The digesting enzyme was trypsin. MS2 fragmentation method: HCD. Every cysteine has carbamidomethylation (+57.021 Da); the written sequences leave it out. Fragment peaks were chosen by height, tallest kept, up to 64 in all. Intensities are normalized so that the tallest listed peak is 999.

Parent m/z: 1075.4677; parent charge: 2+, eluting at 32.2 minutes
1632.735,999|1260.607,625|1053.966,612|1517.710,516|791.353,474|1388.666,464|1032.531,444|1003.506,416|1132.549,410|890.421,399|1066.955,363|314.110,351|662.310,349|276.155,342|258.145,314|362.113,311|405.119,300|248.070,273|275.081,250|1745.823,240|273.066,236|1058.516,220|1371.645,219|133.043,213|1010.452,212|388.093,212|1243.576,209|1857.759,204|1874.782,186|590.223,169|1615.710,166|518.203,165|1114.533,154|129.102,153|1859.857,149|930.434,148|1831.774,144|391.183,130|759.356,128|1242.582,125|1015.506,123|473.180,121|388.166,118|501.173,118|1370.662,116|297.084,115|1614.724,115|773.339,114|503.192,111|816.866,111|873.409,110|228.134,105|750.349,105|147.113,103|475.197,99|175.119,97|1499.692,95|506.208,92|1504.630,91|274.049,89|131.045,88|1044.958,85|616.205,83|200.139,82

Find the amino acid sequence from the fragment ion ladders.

The precursor at m/z 1075.4677, charge 2+, has a neutral mass of 2148.921 Da.

y ions read from the C-terminal end; the starting point is water plus a proton (19.018):
y1 147.113: +128.095 = K
y2 276.155: +129.042 = E
y3 391.183: +115.028 = D
y4 506.208: +115.025 = D
y5 662.310: +156.102 = R
y6 791.353: +129.043 = E
y7 890.421: +99.068 = V
y8 1003.506: +113.085 = L/I
y9 1132.549: +129.043 = E
y10 1260.607: +128.058 = Q
y11 1388.666: +128.059 = Q
y12 1517.710: +129.044 = E
y13 1632.735: +115.025 = D
y14 1745.823: +113.088 = L/I
y15 1859.857: +114.034 = N
From the last y ion to the intact peptide (MH+): 290.07 = an unread stretch

Starting from a proton (1.007), the b series reads from the N-terminus:
b1 131.045: +130.038 = S with the terminal +43.01
b3 405.119: +274.074 = possibly C(+57.02) + N (order not shown)
b4 518.203: +113.084 = L/I
b? 1874.782: +1356.579 = an unread stretch
The last b ion falls 257.14 short of MH+ minus water, which corresponds to possibly A + W, or E + K, or R + T (order not shown)

From b 131.045, y 1859.857 and the neutral mass: 160.03 = C(+57.02)

The peptide [Carbamyl]-SCNLDEQQELVERDDEK is the match, with a theoretical mass of 2148.923 Da. Note that the steps do not separate L from I.

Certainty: 0.99
Identified fragments:
129.102,y1-H2O
131.045,b1
133.043,immonium C(cam)
147.113,y1
200.139,int. NL-CO
228.134,int. NL
258.145,y2-H2O
273.066,b2-H2O
275.081,int. CN
276.155,y2
388.093,b3-NH3
388.166,int. CNL
391.183,y3
405.119,b3
501.173,b4-NH3
503.192,int. CNLD
506.208,y4
518.203,b4
616.205,b5-NH3
662.310,y5
750.349,y12-H2O++
759.356,y12++
773.339,y6-H2O
791.353,y6
816.866,y13++
873.409,y14++
890.421,y7
930.434,y15++
1003.506,y8
1010.452,y16++
1066.955,parent-NH3++
1114.533,y9-H2O
1132.549,y9
1243.576,y10-NH3
1260.607,y10
1370.662,y11-H2O
1371.645,y11-NH3
1388.666,y11
1499.692,y12-H2O
1517.710,y12
1614.724,y13-H2O
1615.710,y13-NH3
1632.735,y13
1745.823,y14
1857.759,b15-NH3
1859.857,y15
1874.782,b15